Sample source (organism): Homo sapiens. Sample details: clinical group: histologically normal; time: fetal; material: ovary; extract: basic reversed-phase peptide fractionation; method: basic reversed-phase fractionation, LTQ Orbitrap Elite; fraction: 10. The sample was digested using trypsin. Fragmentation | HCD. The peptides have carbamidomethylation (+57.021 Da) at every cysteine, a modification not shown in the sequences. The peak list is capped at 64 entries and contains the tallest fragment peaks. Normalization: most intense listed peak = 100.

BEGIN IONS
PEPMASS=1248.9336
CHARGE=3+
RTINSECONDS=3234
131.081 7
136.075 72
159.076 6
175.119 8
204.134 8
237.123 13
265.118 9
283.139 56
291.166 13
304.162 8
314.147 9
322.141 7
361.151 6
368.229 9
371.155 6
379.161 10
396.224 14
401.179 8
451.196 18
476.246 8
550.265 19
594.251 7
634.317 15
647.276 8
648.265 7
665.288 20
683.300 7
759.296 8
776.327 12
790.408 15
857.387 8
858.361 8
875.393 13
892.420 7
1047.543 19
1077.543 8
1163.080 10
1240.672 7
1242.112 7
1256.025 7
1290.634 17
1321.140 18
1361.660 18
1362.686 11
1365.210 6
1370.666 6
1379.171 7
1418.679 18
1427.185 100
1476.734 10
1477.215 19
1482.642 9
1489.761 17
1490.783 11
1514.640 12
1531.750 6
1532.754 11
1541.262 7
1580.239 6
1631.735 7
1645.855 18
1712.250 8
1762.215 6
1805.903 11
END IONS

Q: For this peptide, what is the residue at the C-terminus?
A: Arginine, i.e. R.

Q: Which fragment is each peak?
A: 175.12 = y1 | 304.16 = y2 | 476.25 = y4 | 634.32 = y6 | 790.41 = y8 | 1047.54 = y11 | 1290.63 = y13 | 1361.66 = y14 | 1489.76 = y15 | 1645.86 = y17 | 1805.90 = y18 | 1163.08 = y23(2+) | 1242.11 = y25(2+) | 1321.14 = y27(2+) | 1427.19 = y29(2+) | 1476.73 = y30(2+) | 265.12 = b2 | 379.16 = b3 | 594.25 = b5 | 665.29 = b6 | 892.42 = b8 | 1418.68 = y29-NH3(2+) | 1531.75 = y31-H2O(2+) | 361.15 = b3-H2O | 647.28 = b6-H2O | 648.27 = b6-NH3 | 776.33 = b7-NH3 | 875.39 = b8-NH3 | 237.12 = a2 | 131.08 = internal-SA-CO | 159.08 = internal-SA | 314.15 = internal-NAQ | 371.16 = internal-PDSA | 396.22 = internal-AQVP | 401.18 = internal-NTNA | 136.08 = immonium Y

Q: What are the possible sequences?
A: TYNTNAQVPDSAGTATAYLCGVKANEGTVGVSAATER
Estimated probability: 99%

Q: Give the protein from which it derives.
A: Alkaline phosphatase, tissue-nonspecific isozyme (ALPL, P05186), residues 100 to 136.

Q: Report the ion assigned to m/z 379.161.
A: The ion observed at m/z 379.161 is b3. It represents the first 3 residues (TYN), charge 1+.